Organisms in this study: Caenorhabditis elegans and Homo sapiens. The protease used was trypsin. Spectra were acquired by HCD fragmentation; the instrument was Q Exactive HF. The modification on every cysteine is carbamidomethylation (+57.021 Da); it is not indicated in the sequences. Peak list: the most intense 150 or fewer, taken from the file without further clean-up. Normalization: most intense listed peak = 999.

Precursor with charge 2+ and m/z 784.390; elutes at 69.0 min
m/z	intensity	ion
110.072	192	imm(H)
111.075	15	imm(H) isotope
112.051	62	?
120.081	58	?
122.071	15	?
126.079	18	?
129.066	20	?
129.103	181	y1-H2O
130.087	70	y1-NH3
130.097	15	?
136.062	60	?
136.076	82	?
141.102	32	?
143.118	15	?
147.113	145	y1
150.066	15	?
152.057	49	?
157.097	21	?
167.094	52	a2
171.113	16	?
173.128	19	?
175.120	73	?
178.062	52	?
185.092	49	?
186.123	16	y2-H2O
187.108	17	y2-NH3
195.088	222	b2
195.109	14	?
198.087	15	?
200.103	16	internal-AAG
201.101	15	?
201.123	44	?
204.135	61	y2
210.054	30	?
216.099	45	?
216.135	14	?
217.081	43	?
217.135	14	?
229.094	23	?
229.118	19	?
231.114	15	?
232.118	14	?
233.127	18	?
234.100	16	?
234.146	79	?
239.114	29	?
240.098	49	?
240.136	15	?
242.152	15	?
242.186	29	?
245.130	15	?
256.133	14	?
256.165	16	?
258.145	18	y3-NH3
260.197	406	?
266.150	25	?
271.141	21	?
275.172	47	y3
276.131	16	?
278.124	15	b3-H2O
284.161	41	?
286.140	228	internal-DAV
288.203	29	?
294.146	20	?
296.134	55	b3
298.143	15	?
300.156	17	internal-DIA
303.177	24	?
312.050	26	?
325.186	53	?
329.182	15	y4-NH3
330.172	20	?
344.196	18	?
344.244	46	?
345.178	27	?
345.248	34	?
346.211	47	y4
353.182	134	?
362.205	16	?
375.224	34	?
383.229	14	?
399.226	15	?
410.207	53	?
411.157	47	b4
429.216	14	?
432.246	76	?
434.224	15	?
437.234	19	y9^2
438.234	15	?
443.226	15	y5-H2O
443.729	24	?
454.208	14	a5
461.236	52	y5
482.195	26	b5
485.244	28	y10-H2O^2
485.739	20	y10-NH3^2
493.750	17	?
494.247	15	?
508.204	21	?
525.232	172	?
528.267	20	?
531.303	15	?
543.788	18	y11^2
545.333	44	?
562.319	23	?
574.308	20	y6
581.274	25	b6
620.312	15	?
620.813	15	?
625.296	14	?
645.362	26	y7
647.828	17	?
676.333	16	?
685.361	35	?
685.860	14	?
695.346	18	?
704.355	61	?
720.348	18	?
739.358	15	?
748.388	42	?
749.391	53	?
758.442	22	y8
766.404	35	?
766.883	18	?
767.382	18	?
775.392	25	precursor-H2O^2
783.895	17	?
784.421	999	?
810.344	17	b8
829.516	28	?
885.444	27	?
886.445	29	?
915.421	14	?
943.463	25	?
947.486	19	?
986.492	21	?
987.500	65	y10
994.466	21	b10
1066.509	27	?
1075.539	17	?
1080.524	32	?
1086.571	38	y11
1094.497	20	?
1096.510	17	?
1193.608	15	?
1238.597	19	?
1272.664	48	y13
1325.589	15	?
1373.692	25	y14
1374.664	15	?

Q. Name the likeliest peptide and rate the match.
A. GHTDAVNDIAIDAAGK - 0.99